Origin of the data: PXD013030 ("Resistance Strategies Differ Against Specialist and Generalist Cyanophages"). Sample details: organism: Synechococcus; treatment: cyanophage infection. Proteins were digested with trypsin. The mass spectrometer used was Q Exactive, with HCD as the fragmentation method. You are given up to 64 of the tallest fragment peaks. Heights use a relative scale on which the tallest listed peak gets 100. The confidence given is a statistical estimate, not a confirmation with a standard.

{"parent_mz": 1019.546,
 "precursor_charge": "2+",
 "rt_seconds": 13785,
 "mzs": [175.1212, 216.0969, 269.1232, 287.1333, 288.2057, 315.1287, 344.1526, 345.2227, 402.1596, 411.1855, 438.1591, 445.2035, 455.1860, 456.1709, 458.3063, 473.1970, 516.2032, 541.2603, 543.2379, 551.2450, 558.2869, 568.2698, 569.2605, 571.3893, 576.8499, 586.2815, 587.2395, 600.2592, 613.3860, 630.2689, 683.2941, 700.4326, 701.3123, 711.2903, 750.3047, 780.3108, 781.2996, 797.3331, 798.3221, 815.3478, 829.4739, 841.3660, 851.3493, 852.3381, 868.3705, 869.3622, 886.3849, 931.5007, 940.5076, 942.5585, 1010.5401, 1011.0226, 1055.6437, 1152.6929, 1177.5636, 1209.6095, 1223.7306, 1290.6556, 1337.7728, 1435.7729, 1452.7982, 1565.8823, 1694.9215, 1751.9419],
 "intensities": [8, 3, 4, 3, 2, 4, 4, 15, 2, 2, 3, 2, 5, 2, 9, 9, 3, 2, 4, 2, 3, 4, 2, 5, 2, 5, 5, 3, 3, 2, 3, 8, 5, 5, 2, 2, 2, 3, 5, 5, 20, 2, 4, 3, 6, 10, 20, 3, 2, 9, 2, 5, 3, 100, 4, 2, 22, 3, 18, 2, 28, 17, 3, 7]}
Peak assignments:
mz,ion
1152.6929,y10
1452.7982,y13
1223.7306,y11
886.3849,b9
829.4739,y7
1337.7728,y12
1565.8823,y14
345.2227,y3
869.3622,b9-NH3
942.5585,y8
458.3063,y4
473.1970,b5
700.4326,y6
1751.9419,y16
868.3705,b9-H2O
571.3893,y5
701.3123,b7
798.3221,b8-NH3
455.1860,b5-H2O
1011.0226,parent-NH3^2+
815.3478,b8
586.2815,b6
568.2698,b6-H2O
315.1287,int(QGE)
269.1232,b3-H2O
344.1526,b4
683.2941,b7-H2O
1055.6437,y9
797.3331,b8-H2O
1694.9215,y15
931.5007,y17-H2O^2+
216.0969,int(SQ)
558.2869,a6
287.1333,b3
402.1596,int(SQGE)
1010.5401,parent-H2O^2+
456.1709,b5-NH3
576.8499,y10^2+
940.5076,y17^2+
445.2035,a5
1435.7729,y13-NH3
1209.6095,b12
Suggested sequence: ASQGELDNAPLIEEILGLR (near certain)
Chemical formula: C88H148N24O31
Cleavages seen: 15 of 18
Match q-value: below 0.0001
Measured neutral mass: 2037.077 Da
Order not shown by the fragments: A1-S2, G17-R19